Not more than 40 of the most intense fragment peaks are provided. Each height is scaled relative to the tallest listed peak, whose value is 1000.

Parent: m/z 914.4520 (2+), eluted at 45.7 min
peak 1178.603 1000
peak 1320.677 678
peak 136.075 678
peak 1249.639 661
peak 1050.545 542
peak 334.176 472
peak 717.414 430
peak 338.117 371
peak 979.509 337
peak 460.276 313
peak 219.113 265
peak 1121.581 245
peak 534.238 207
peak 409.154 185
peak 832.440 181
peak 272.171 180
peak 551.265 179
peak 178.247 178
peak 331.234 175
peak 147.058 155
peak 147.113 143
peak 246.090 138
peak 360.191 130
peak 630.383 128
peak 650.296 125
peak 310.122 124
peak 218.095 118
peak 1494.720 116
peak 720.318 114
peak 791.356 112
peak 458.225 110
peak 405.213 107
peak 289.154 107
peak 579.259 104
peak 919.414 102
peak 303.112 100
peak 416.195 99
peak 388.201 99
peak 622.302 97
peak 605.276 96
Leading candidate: none found

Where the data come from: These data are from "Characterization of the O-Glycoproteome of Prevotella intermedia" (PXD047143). The sample originates from Prevotella intermedia ATCC 25611 = DSM 20706. Recorded for this sample: strain: ATCC 25611. Protease used: trypsin. Measured on Orbitrap Fusion Lumos.